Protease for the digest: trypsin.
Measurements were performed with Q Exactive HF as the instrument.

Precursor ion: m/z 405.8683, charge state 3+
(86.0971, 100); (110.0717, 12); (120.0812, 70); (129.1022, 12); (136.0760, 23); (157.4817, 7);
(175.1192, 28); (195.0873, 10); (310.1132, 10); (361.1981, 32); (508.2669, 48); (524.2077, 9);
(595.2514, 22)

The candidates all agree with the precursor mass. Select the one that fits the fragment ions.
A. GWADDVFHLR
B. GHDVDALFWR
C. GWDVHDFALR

GHDVDALFWR, candidate B. For the b and y ions, the match counts are 1 for A, 7 for B and 2 for C.

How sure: high
Identified fragments:
| m/z | ion |
|---|---|
| 175.1192 | y1 |
| 361.1981 | y2 |
| 508.2669 | y3 |
| 195.0873 | b2 |
| 310.1132 | b3 |
| 524.2077 | b5 |
| 595.2514 | b6 |
| 86.0971 | immonium L/I |
| 110.0717 | immonium H |
| 120.0812 | immonium F |